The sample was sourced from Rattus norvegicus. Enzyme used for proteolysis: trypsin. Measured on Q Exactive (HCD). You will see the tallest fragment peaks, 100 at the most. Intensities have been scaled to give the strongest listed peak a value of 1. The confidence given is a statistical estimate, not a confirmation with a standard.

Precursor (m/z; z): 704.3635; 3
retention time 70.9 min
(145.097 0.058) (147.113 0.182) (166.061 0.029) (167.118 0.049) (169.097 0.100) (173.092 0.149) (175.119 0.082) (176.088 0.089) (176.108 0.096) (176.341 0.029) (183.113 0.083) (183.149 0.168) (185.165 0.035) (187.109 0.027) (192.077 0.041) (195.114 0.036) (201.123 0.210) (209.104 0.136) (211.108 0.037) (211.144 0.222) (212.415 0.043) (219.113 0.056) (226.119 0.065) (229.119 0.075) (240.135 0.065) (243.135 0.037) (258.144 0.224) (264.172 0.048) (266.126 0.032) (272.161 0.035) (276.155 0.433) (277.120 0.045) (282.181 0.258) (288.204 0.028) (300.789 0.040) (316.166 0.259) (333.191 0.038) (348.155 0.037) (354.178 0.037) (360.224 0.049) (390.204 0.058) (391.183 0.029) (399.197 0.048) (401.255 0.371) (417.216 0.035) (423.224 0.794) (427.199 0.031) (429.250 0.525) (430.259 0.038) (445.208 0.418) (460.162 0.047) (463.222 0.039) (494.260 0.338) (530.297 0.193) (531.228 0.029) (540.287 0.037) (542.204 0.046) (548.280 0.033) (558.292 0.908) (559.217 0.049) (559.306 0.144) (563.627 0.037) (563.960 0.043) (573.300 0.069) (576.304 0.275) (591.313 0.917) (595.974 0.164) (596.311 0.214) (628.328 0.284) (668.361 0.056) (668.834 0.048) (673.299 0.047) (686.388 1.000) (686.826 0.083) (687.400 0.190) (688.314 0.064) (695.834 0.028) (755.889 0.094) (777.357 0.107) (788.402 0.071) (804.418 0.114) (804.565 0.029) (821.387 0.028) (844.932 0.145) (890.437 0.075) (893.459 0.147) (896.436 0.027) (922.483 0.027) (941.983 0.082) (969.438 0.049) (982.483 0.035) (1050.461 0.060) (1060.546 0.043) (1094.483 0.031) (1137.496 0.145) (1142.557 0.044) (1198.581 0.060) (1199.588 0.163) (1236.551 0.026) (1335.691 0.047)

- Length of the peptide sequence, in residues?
  19 residues long.

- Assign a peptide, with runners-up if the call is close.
  EVPPPQQPLRPPSPAEDEK
Match probability: 0.99

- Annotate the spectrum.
  147.113 y1 | 201.123 a2 | 211.108 b2-H2O | 229.119 b2 | 258.144 y2-H2O | 276.155 y2 | 391.183 y3 | 423.224 b4 | 595.974 y16+++ | 596.311 y16+++ isotope | 628.328 y17+++ | 688.314 y6 | 844.932 y15++ | 893.459 y16++ | 941.983 y17++ | 1335.691 y12
Another precursor seems to contribute: TAVSC(cam)LSQNDWK, 2+, precursor 704.83. Ions: 173.092 b2 | 272.161 b3 | 333.191 y2 | 777.357 y6 | 890.437 y7 | 1050.461 y8 | 1137.496 y9